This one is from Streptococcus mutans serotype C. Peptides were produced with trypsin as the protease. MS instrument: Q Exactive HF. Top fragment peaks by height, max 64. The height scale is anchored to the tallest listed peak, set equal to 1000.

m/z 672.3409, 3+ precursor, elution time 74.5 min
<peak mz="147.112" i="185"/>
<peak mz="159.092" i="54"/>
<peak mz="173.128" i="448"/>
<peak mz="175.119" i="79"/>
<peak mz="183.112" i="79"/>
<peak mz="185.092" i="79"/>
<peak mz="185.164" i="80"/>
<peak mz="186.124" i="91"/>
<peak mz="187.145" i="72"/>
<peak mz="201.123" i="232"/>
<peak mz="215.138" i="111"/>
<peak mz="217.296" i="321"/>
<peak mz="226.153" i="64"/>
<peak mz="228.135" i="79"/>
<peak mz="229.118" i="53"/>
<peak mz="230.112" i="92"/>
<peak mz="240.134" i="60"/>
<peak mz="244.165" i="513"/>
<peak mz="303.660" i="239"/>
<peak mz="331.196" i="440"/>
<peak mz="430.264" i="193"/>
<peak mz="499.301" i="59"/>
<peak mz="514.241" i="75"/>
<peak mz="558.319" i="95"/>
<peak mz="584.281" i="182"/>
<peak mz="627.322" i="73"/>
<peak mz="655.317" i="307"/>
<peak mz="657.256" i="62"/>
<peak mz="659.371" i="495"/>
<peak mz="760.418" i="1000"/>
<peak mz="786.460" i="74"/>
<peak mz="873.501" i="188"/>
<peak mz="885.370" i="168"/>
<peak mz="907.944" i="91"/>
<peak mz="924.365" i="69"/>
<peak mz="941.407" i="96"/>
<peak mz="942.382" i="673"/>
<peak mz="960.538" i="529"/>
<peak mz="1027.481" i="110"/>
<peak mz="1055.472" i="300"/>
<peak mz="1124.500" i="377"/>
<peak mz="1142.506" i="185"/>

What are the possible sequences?
LDFAHAN[+0.9840]DGISLTTQVSPK
Match confidence: 95%

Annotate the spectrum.
147.112 -> y1, 185.092 -> internal-SP, 187.145 -> internal-LT-CO, 201.123 -> a2, 215.138 -> internal-LT, 226.153 -> y2-H2O, 228.135 -> internal-QV, 229.118 -> b2, 230.112 -> internal-TQ, 244.165 -> y2, 331.196 -> y3, 430.264 -> y4, 558.319 -> y5, 584.281 -> b5, 627.322 -> a6, 655.317 -> b6, 659.371 -> y6, 760.418 -> y7, 873.501 -> y8, 885.370 -> b8, 960.538 -> y9, 1027.481 -> a10, 1055.472 -> b10, 1124.500 -> b11-H2O, 1142.506 -> b11

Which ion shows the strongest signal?
The ion at m/z 760.418 is y7, corresponding to the last 7 residues (TTQVSPK), charge 1+.

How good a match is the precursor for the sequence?
The theoretical value, m/z 672.3409, yields a relative error of +0.1 ppm.

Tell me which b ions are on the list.
b2, b5, b6, b8, b10 and b11.